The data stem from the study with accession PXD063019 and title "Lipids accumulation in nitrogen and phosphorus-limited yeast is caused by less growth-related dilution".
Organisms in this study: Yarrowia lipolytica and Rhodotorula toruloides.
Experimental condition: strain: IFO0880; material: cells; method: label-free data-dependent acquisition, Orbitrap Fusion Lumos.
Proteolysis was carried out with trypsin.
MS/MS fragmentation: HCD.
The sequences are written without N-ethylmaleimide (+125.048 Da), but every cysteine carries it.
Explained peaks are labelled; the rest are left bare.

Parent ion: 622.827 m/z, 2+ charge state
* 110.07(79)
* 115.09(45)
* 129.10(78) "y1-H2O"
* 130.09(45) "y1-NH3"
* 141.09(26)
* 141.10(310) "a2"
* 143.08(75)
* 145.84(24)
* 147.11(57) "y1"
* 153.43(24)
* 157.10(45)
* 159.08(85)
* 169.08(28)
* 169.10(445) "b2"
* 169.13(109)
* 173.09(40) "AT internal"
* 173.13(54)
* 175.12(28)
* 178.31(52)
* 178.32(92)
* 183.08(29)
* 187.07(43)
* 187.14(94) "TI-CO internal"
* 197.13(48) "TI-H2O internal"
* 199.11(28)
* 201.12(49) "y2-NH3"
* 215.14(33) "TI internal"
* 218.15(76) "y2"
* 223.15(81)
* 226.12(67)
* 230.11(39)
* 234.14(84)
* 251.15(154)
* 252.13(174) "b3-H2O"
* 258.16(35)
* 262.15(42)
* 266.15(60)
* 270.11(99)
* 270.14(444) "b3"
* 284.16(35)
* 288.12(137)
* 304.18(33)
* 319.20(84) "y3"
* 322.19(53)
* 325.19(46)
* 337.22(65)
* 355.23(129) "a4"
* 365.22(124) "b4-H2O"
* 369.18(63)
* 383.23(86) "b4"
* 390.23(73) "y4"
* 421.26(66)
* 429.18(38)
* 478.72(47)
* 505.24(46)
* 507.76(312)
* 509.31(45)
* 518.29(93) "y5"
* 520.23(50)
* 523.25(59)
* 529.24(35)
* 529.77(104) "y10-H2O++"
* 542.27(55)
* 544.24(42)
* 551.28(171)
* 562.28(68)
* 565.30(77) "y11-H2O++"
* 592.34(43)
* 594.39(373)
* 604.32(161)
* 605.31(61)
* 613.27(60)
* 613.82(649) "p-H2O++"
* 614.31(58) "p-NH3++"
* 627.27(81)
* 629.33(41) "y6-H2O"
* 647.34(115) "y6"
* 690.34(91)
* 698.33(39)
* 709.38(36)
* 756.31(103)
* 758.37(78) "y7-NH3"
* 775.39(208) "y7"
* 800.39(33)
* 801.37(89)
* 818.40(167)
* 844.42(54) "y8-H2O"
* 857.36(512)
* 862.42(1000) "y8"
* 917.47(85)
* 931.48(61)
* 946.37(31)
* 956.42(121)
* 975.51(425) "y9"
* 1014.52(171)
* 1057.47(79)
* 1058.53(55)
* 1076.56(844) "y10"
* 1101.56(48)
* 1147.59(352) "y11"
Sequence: PATISQEQATAK (confidence 99%)
Chemical formula: C52H89N15O20; Monoisotopic mass: 1243.6408 Da; Bond coverage: 11 of 11; Specificity: one end was not made by the enzyme